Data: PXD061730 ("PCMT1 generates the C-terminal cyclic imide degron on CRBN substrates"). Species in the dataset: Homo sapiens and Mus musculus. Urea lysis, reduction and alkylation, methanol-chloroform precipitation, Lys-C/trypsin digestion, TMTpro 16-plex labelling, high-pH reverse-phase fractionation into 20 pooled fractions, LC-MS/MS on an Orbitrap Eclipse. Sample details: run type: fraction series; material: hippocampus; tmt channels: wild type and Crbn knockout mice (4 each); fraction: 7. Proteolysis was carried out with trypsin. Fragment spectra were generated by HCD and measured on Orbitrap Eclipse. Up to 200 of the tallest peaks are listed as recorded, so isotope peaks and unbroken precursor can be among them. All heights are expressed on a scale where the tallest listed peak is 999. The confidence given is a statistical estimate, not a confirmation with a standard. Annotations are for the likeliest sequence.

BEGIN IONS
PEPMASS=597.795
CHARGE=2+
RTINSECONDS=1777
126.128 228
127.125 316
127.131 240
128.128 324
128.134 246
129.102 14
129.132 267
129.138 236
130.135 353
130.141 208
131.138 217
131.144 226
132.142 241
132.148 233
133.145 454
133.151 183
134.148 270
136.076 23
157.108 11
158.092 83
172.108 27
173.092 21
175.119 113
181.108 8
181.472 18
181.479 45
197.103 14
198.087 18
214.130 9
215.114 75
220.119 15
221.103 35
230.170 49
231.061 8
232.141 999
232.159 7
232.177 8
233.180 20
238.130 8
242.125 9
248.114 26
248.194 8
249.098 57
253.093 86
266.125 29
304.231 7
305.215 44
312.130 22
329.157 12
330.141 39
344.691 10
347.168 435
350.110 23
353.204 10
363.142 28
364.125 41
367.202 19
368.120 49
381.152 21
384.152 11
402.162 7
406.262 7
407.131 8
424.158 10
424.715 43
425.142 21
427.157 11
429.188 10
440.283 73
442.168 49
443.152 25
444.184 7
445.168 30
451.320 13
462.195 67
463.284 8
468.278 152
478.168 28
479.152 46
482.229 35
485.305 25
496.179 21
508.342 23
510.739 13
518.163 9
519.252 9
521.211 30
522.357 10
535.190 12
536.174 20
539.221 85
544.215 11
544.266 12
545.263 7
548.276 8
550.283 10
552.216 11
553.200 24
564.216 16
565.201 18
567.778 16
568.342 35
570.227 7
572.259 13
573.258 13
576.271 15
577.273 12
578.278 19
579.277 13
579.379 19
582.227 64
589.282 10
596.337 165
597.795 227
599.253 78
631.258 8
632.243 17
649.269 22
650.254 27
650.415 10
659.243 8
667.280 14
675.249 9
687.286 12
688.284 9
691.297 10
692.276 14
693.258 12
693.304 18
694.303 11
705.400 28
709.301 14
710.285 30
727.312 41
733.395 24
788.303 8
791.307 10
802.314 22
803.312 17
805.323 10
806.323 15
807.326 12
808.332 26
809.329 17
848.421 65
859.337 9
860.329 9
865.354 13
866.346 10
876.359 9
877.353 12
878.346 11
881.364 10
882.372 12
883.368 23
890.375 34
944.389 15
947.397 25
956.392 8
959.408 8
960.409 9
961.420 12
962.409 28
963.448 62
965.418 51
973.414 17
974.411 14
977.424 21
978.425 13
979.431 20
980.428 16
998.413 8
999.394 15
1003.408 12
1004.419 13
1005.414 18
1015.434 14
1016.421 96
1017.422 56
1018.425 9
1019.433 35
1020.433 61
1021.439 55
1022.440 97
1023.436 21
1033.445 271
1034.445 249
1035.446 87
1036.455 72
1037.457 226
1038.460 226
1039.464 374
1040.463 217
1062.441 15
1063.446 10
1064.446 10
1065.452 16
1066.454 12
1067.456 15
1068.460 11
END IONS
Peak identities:
- reporter ion, 126.128
- reporter ion, 127.125
- reporter ion, 127.131
- reporter ion, 128.128
- reporter ion, 128.134
- reporter ion, 129.132
- reporter ion, 129.138
- reporter ion, 130.135
- reporter ion, 130.141
- reporter ion, 131.138
- reporter ion, 131.144
- reporter ion, 132.142
- reporter ion, 132.148
- reporter ion, 133.145
- reporter ion, 133.151
- reporter ion, 134.148
- immonium Y, 136.076
- y_1-H2O, 157.108
- y_1-NH3, 158.092
- y_1, 175.119
- y_2-H2O, 214.130
- y_2-NH3, 215.114
- int(DD), 231.061
- y_2, 232.141
- int(QH-CO), 238.130
- int(HD), 253.093
- int(QH), 266.125
- tag ion, 305.215
- y_3-H2O, 329.157
- y_3-NH3, 330.141
- y_3, 347.168
- int(HDD), 368.120
- int(QHD), 381.152
- b_4 2+, 424.715
- int(HDDG), 425.142
- a_1, 440.283
- y_4-H2O, 444.184
- y_4-NH3, 445.168
- y_4, 462.195
- b_1, 468.278
- b_5 2+, 482.229
- int(QHDD), 496.179
- b_6 2+, 510.739
- a_2, 568.342
- y_5-NH3, 582.227
- parent-NH3 2+, 589.282
- parent 2+, 597.795
- a_3, 705.400
- y_6-H2O, 709.301
- y_6-NH3, 710.285
- y_6, 727.312
- b_3, 733.395
- b_4, 848.421
- b_5, 963.448
Proposed sequence: (+304.21)-YQHDDGR
How sure: fairly confident, 95%
PTMs: a TMTpro tag on the N-terminus; Calculated monoisotopic mass: 1193.5750 Da; Matched intensity: 62%; Bonds covered: 5 of 6; Neutral mass: 1193.575 Da; Order not shown by the fragments: Q2-H3